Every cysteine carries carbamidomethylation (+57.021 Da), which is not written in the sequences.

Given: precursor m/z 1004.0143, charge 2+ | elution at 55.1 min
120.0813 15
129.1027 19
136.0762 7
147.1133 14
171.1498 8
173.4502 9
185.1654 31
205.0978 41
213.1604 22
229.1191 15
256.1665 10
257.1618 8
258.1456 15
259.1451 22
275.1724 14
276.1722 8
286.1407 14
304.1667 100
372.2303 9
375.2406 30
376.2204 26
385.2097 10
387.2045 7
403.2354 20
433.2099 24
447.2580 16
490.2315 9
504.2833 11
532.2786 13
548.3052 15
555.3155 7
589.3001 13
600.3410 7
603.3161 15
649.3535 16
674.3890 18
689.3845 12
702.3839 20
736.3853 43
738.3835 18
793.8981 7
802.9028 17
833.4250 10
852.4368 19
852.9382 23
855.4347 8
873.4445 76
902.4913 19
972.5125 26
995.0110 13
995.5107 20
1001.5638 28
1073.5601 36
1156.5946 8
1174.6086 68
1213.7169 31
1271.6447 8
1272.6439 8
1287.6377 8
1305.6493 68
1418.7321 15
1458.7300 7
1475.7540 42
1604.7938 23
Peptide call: FGVVEGLMTTVHSTTATQK
Confidence: very strong, 99%
Modified residues: none
Precursor error: -0.1 ppm
Backbone bonds with an ion: 17 of 18
Assigned peaks: 304.17 [b3], 873.44 [y8], 1174.61 [y11], 1305.65 [y12], 736.39 [y7], 1475.75 [y14], 205.10 [b2], 1073.56 [y10], 375.24 [a4], 972.51 [y9], 376.22 [y3], 433.21 [MTTV internal], 852.94 [y16++ 13C], 1604.79 [y15], 403.24 [b4], 702.38 [b7], 995.51 [precursor-NH3++], 129.10 [y1-H2O], 852.44 [y16++], 738.38 [y14++], 674.39 [a7], 802.90 [y15++], 447.26 [y4], 649.35 [y6], 120.08 [Imm-F], 229.12 [VE internal], 258.15 [y2-NH3], 1418.73 [y13], 548.31 [y5], 286.14 [VEG internal], 147.11 [y1], 275.17 [y2], 995.01 [precursor-H2O++], 589.30 [b6], 532.28 [b5], 504.28 [a5], 833.43 [b8], 256.17 [GVV internal], 385.21 [GVVE internal], 855.43 [y8-H2O], 1156.59 [y11-H2O], 257.16 [y2-H2O], 1272.64 [b12 13C], 276.17 [a3], 1271.64 [b12], 1287.64 [y12-H2O], 793.90 [y15-H2O++], 1458.73 [y14-NH3]

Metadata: Sample conditions: organism: mouse cecal microbiota; treatment: 100% U-13C glucose labelling; medium: deoxygenated M9 medium with 0.3 g/L sodium thioglycolate; setting: anaerobic incubation. Digestion protease: trypsin. Data were collected with HCD fragmentation on Orbitrap Fusion Lumos.